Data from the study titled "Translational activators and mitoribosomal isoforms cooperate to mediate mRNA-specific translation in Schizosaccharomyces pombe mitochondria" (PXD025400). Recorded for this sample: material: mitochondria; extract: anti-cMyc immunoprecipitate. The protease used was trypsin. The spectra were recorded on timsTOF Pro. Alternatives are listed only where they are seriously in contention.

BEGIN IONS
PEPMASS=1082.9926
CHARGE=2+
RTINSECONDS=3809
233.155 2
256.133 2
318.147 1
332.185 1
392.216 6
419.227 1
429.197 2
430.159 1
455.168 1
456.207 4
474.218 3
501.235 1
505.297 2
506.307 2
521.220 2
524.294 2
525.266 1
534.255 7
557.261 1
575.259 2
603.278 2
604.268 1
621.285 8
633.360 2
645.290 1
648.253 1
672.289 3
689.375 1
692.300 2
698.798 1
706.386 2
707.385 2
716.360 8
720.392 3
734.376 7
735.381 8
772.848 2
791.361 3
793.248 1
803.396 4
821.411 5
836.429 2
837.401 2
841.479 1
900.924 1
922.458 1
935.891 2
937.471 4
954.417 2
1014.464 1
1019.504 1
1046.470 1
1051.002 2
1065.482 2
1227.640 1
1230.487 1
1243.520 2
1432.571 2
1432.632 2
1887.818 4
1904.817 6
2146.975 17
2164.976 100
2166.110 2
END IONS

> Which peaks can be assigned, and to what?
392.216,y4
419.227,b4
505.297,y5
534.255,b5
603.278,b6-H2O
621.285,b6
633.360,y6
716.360,b7-H2O
720.392,y7
734.376,b7
772.848,y14^2
803.396,b8-H2O
821.411,b8
922.458,b9
1019.504,y10-CH4SO
1065.482,y10-H2O
1243.520,y11
1887.818,y18-NH3
1904.817,y18
2164.976,p

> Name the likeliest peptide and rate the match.
FISADSLSTC[+57.0215]M[+15.9949]TDSQLSASK
Estimated probability: 0.99

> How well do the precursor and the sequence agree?
The calculated m/z comes out at 1082.9905, for an error of +2.0 ppm.

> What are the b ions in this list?
b4, b5, b6, b7, b8 and b9.

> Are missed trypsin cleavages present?
None present.

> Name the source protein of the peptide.
TRP-like ion channel pkd2 (pkd2, Q09917), residues 27 to 46.